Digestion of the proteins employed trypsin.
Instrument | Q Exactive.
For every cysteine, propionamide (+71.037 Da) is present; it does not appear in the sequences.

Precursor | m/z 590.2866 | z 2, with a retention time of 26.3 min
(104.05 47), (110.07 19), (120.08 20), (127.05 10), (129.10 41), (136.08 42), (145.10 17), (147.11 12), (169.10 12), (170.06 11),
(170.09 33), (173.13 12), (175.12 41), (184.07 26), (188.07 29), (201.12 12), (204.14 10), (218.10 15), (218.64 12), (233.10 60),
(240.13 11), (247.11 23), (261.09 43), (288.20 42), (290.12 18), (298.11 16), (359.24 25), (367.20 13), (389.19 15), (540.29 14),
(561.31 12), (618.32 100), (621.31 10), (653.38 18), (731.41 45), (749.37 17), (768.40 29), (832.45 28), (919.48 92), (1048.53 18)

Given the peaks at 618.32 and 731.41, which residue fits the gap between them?
The residue matching the gap of 113.09 is leucine or isoleucine (L/I), residue mass 113.08.

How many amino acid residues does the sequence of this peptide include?
Its length is 11 residues.

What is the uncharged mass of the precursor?
The m/z less the proton mass (1.00728), all multiplied by 2, is 1178.559 Da.

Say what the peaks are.
175.12 y1 +R
359.24 y3 +LA
618.32 y6 +GSD
731.41 y7 +L
832.45 y8 +T
919.48 y9 +S
1048.53 y10 +E
261.09 b2 +ME
233.10 a2
104.05 M immonium

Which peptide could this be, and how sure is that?
#1 MESTLGSDLAR, probability 99%

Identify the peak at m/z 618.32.
m/z 618.32 is identified as y6, representing the last 6 residues (GSDLAR), charge 1+.